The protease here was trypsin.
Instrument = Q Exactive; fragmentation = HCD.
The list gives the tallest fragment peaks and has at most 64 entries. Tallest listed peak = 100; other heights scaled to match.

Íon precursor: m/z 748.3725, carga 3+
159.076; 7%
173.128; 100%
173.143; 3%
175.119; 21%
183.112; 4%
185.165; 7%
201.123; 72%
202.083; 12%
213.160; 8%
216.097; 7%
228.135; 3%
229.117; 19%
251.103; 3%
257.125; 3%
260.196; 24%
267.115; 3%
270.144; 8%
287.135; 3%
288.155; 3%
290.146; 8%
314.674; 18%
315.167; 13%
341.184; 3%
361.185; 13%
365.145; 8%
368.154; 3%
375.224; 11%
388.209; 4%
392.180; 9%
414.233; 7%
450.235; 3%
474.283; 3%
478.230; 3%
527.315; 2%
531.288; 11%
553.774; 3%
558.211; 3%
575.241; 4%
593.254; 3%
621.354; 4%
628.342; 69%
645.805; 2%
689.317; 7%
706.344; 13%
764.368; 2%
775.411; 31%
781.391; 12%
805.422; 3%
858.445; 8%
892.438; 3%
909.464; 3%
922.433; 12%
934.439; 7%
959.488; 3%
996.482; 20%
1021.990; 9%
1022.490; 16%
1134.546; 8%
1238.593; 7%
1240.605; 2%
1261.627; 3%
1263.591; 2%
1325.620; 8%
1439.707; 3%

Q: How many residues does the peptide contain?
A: 21 residues in total.

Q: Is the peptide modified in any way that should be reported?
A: Yes. Modification list: oxidation on M14.

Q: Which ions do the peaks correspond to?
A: 159.076 (internal GT) | 175.119 (y1) | 185.165 (internal IV-CO) | 201.123 (a2) | 202.083 (internal SN) | 213.160 (internal IV) | 216.097 (internal GGT) | 228.135 (internal NI) | 229.117 (b2) | 251.103 (internal YS) | 290.146 (y2) | 314.674 (y6^2+) | 315.167 (internal SNI) | 361.185 (y3) | 365.145 (internal YSN) | 388.209 (y7^2+) | 392.180 (b3) | 414.233 (internal SNIV) | 478.230 (internal LYSN) | 531.288 (y5) | 553.774 (y10-H2O^2+) | 575.241 (b5-H2O) | 593.254 (b5) | 628.342 (y6) | 689.317 (b6-NH3) | 706.344 (b6) | 775.411 (y7) | 805.422 (b7) | 858.445 (y8-CH4SO) | 922.433 (y8) | 1238.593 (y12) | 1325.620 (y13)

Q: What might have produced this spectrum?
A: DLYSNIVLSGGTTM[Oxidation]FPGIADR
ID confidence: 99%
Also possible: none found

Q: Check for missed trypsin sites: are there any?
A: No missed cleavages.

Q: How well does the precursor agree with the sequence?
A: The m/z should be 748.3719 in theory, so the error is +0.8 ppm.

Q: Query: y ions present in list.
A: y1, y2, y3, y5, y6, y7, y8, y12 and y13.

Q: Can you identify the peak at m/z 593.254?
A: The peak at m/z 593.254 comes from b5, that is, the first 5 residues (DLYSN), charge 1+.